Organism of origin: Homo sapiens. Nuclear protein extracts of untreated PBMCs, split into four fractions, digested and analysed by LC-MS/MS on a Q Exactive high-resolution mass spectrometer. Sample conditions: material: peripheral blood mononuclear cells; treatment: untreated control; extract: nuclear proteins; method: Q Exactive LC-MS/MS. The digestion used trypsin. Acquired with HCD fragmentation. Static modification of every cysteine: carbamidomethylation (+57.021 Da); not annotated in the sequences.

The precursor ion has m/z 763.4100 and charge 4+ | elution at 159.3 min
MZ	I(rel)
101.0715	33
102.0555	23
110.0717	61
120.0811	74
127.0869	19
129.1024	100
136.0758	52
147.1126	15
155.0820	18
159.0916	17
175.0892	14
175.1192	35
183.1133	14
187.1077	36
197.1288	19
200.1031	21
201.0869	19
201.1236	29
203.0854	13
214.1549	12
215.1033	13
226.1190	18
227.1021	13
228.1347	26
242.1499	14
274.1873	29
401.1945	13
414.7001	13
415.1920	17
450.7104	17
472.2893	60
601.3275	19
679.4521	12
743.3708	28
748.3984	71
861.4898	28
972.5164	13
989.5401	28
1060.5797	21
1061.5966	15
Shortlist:
1. QAVHCIHAIFTNKEVQLAQIFEPLSR isolated at M+1 [90%]
Modifications: only the fixed ones | Calculated mass: 3048.5967 Da | Organism: Homo sapiens | Neutral mass: 3049.611 Da (M+1 peak)
Peak assignments:
101.0715  a1+
102.0555  imm(E)
110.0717  imm(H)
120.0811  imm(F)
175.1192  y1+
183.1133  int LS-H2O
200.1031  b2+
201.1236  int LS
214.1549  int QL-CO
227.1021  int EP
228.1347  y4-NH3++
242.1499  int QL
414.7001  b7-H2O++
415.1920  b7-NH3++
450.7104  b8-NH3++
472.2893  y4+
601.3275  y5+
748.3984  y6+
861.4898  y7+
972.5164  y8-NH3+
989.5401  y8+
1060.5797  y9+